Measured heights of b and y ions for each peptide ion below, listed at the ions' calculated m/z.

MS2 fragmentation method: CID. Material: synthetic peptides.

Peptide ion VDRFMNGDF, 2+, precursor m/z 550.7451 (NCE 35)
166.086(19.4) (y(1))
215.103(4.0) (b(2))
281.113(17.1) (y(2))
325.160(1.0) (b(5)^2)
338.135(10.6) (y(3))
371.204(14.0) (b(3))
382.181(6.0) (b(6)^2)
443.697(2.4) (y(7)^2)
452.178(32.7) (y(4))
468.206(100.0) (b(8)^2)
501.211(3.6) (y(8)^2)
518.272(23.9) (b(4))
583.218(5.6) (y(5))
649.313(62.7) (b(5))
730.286(8.8) (y(6))
763.356(44.1) (b(6))
820.377(26.3) (b(7))
886.388(11.0) (y(7))
935.404(69.3) (b(8))
1001.415(3.0) (y(8))

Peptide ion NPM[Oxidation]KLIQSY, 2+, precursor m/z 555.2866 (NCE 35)
182.081(27.1) (y(1))
212.103(3.2) (b(2))
244.120(1.2) (b(4)^2)
269.113(27.1) (y(2))
357.204(2.1) (b(6)^2)
359.138(2.4) (b(3))
376.221(3.3) (y(6)^2)
397.172(16.4) (y(3))
421.234(5.7) (b(7)^2)
449.739(5.3) (y(7)^2)
464.750(65.0) (b(8)^2)
487.233(3.5) (b(4))
498.265(100.0) (y(8)^2)
510.256(9.9) (y(4))
600.317(6.8) (b(5))
623.340(4.5) (y(5))
713.401(20.3) (b(6))
751.435(5.5) (y(6))
841.460(24.4) (b(7))
898.470(6.0) (y(7))
928.492(14.6) (b(8))
995.523(1.0) (y(8))

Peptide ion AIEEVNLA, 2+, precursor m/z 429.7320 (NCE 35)
185.128(6.1) (b(2))
203.139(11.8) (y(2))
314.171(8.4) (b(3))
317.182(64.5) (y(3))
416.250(18.2) (y(4))
443.214(16.1) (b(4))
542.282(100.0) (b(5))
545.293(6.0) (y(5))
656.325(34.4) (b(6))
674.336(12.5) (y(6))
769.409(48.7) (b(7))
787.420(0.6) (y(7))

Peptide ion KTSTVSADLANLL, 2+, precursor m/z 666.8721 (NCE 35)
230.150(0.3) (b(2))
245.186(7.1) (y(2))
317.182(0.6) (b(3))
338.187(0.1) (b(7)^2)
359.229(3.8) (y(3))
418.230(1.9) (b(4))
430.266(3.3) (y(4))
452.243(0.8) (b(9)^2)
487.761(1.1) (b(10)^2)
517.298(26.7) (b(5))
543.350(7.5) (y(5))
544.783(20.5) (b(11)^2)
601.325(100.0) (b(12)^2)
604.330(5.6) (b(6))
658.377(20.1) (y(6))
675.367(6.4) (b(7))
729.414(2.7) (y(7))
790.394(8.5) (b(8))
816.446(17.7) (y(8))
903.478(15.4) (b(9))
915.515(2.7) (y(9))
974.515(19.5) (b(10))
1016.562(1.3) (y(10))
1088.558(23.9) (b(11))
1103.594(1.9) (y(11))
1201.642(1.8) (b(12))
1204.642(0.4) (y(12))

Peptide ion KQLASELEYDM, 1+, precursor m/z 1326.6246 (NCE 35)
370.245(0.2) (b(3))
428.149(0.4) (y(3))
441.282(4.3) (b(4))
528.314(2.9) (b(5))
557.191(0.6) (y(4))
657.357(12.6) (b(6))
670.275(1.3) (y(5))
770.441(20.7) (b(7))
799.318(0.6) (y(6))
886.350(2.0) (y(7))
899.483(43.8) (b(8))
957.387(1.9) (y(8))
1062.547(64.3) (b(9))
1070.471(4.1) (y(9))
1177.573(100.0) (b(10))
1198.530(5.2) (y(10))

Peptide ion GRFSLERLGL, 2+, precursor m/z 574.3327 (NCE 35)
189.123(11.7) (y(2))
214.130(22.3) (b(2))
281.161(0.8) (b(5)^2)
294.179(0.7) (y(5)^2)
302.207(7.3) (y(3))
345.682(11.2) (b(6)^2)
350.721(1.5) (y(6)^2)
361.198(6.4) (b(3))
394.237(2.3) (y(7)^2)
423.733(83.0) (b(7)^2)
448.230(12.5) (b(4))
458.309(90.1) (y(4))
467.771(9.6) (y(8)^2)
480.275(13.0) (b(8)^2)
508.785(62.5) (b(9)^2)
545.822(42.8) (y(9)^2)
561.314(23.6) (b(5))
587.351(32.7) (y(5))
690.357(70.3) (b(6))
700.435(35.8) (y(6))
787.467(65.4) (y(7))
846.458(1.3) (b(7))
934.536(100.0) (y(8))
959.542(1.1) (b(8))
1016.564(4.6) (b(9))

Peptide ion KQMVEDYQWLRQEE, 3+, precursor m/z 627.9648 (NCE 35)
244.138(0.1) (b(4)^2)
257.161(0.4) (b(2))
277.103(2.0) (y(2))
281.135(0.2) (y(4)^2)
337.677(1.5) (y(5)^2)
366.173(0.6) (b(6)^2)
388.201(2.9) (b(3))
405.162(3.3) (y(3))
447.705(5.9) (b(7)^2)
487.270(5.4) (b(4))
494.746(4.2) (y(7)^2)
511.734(12.7) (b(8)^2)
561.263(28.3) (y(4))
576.278(2.2) (y(8)^2)
604.774(26.5) (b(9)^2)
616.312(6.2) (b(5))
633.791(0.4) (y(9)^2)
661.316(27.1) (b(10)^2)
674.347(18.5) (y(5))
698.312(2.0) (y(10)^2)
731.339(8.4) (b(6))
739.366(31.4) (b(11)^2)
747.847(1.2) (y(11)^2)
803.396(33.3) (b(12)^2)
813.367(1.1) (y(12)^2)
860.426(24.2) (y(6))
867.917(100.0) (b(13)^2)
877.396(2.1) (y(13)^2)
894.403(6.8) (b(7))
988.485(1.6) (y(7))
1022.461(9.0) (b(8))
1151.548(0.1) (y(8))
1208.541(1.5) (b(9))
1266.575(0.1) (y(9))
1321.625(0.1) (b(10))
1477.726(0.1) (b(11))

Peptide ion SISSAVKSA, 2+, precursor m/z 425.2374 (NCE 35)
177.087(6.4) (y(2))
201.123(33.3) (b(2))
238.147(0.1) (y(5)^2)
288.155(6.7) (b(3))
305.182(8.4) (y(3))
325.179(5.6) (y(7)^2)
337.198(1.3) (b(7)^2)
375.187(2.3) (b(4))
380.714(7.9) (b(8)^2)
404.250(14.0) (y(4))
446.225(4.8) (b(5))
475.287(6.1) (y(5))
545.293(8.6) (b(6))
562.320(9.4) (y(6))
649.352(100.0) (y(7))
673.388(8.7) (b(7))
760.420(3.7) (b(8))
762.436(0.1) (y(8))

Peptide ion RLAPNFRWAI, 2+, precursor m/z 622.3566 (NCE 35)
203.139(4.1) (y(2))
270.192(6.2) (b(2))
341.230(24.3) (b(3))
350.200(1.0) (b(6)^2)
389.218(3.2) (y(3))
403.719(0.5) (y(6)^2)
428.251(100.0) (b(7)^2)
438.282(3.1) (b(4))
452.245(5.9) (y(7)^2)
487.764(1.2) (y(8)^2)
521.291(16.2) (b(8)^2)
544.306(2.4) (y(9)^2)
545.319(5.5) (y(4))
552.325(24.8) (b(5))
692.388(7.4) (y(5))
699.394(20.8) (b(6))
806.431(3.3) (y(6))
855.495(5.6) (b(7))
903.484(37.7) (y(7))
974.521(38.0) (y(8))
1041.574(0.3) (b(8))
1087.605(34.0) (y(9))
1112.611(0.7) (b(9))

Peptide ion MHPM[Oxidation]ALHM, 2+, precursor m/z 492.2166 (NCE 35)
150.058(1.0) (y(1))
236.123(0.1) (y(4)^2)
257.101(0.1) (b(4)^2)
269.107(73.4) (b(2))
287.117(2.9) (y(2))
292.620(0.2) (b(5)^2)
349.162(0.3) (b(6)^2)
358.167(2.3) (y(6)^2)
366.159(0.8) (b(3))
400.201(0.8) (y(3))
417.691(22.7) (b(7)^2)
426.696(14.0) (y(7)^2)
471.238(4.2) (y(4))
513.195(1.5) (b(4))
584.232(0.7) (b(5))
618.274(1.0) (y(5))
697.316(5.0) (b(6))
715.327(100.0) (y(6))
834.375(3.7) (b(7))
852.385(1.6) (y(7))

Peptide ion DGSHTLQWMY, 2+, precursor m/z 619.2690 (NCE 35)
173.056(0.1) (b(2))
182.081(4.2) (y(1))
249.601(0.4) (b(5)^2)
260.088(0.1) (b(3))
306.143(0.1) (b(6)^2)
313.122(13.8) (y(2))
370.172(0.1) (b(7)^2)
397.147(0.9) (b(4))
463.212(24.2) (b(8)^2)
489.729(0.2) (y(7)^2)
498.194(1.8) (b(5))
499.201(17.7) (y(3))
528.732(100.0) (b(9)^2)
533.245(0.3) (y(8)^2)
561.755(0.8) (y(9)^2)
611.278(2.0) (b(6))
627.260(1.7) (y(4))
739.337(30.4) (b(7))
740.344(8.7) (y(5))
841.391(0.7) (y(6))
925.416(40.2) (b(8))
978.450(0.2) (y(7))
1056.457(25.3) (b(9))
1065.482(0.1) (y(8))
1122.504(0.1) (y(9))

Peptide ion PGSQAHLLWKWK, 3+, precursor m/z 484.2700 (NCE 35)
147.113(1.7) (y(1))
155.081(2.2) (b(2))
167.100(0.1) (y(2)^2)
231.147(0.1) (y(3)^2)
242.114(2.0) (b(3))
289.638(41.5) (b(6)^2)
324.187(1.3) (y(4)^2)
333.192(13.6) (y(2))
346.180(32.2) (b(7)^2)
370.172(3.1) (b(4))
380.729(3.1) (y(5)^2)
402.722(11.2) (b(8)^2)
437.271(17.0) (y(6)^2)
441.209(12.1) (b(5))
461.287(5.5) (y(3))
495.761(3.0) (b(9)^2)
505.800(3.0) (y(7)^2)
541.319(5.5) (y(8)^2)
559.809(14.9) (b(10)^2)
578.268(37.7) (b(6))
605.348(3.1) (y(9)^2)
647.366(27.4) (y(4))
648.864(27.7) (y(10)^2)
652.849(34.5) (b(11)^2)
677.375(100.0) (y(11)^2)
691.352(8.3) (b(7))
760.450(28.6) (y(5))
804.436(6.6) (b(8))
873.535(11.5) (y(6))
990.516(7.2) (b(9))
1010.593(1.1) (y(7))
1081.630(0.4) (y(8))
1118.611(1.0) (b(10))
1209.689(0.1) (y(9))